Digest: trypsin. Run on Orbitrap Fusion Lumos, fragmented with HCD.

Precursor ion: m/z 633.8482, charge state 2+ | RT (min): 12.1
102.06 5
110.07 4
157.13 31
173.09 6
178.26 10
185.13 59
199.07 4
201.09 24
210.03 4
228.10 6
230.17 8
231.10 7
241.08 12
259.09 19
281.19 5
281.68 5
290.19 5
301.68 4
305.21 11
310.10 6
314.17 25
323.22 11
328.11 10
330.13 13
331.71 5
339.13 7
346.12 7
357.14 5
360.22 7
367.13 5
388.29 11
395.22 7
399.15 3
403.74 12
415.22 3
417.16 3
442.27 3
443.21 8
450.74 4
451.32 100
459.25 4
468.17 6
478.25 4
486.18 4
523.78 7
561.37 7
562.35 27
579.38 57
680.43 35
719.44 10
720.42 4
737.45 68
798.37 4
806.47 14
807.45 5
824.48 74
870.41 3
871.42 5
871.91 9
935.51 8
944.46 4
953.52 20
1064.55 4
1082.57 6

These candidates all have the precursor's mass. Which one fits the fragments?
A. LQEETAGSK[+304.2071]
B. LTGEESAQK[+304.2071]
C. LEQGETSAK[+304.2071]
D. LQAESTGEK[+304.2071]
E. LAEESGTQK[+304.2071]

LAEESGTQK[+304.2071], choice E. Counting the matched b and y ions gives 1 for A, 3 for B, 1 for C, 1 for D and 10 for E.

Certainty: 0.99
Peak identities:
ion	m/z
y1	451.32
y2	579.38
y3	680.43
y4	737.45
y5	824.48
y6	953.52
y7	1082.57
b2	185.13
b3	314.17
b4	443.21
y2-H2O	561.37
y2-NH3	562.35
y4-H2O	719.44
y4-NH3	720.42
y4-H2O 2+	360.22
y5-H2O	806.47
y5-NH3	807.45
y5-H2O 2+	403.74
y6-H2O	935.51
y7-H2O	1064.55
b8-H2O	798.37
a2	157.13
a4	415.22
internal AE-CO	173.09
internal AE	201.09
internal EE-CO	231.10
internal EE-H2O	241.08
internal EE	259.09
internal EES-H2O	328.11
internal AEE	330.13
internal EES	346.12
internal AEES	417.16
immonium E	102.06
whole tag	305.21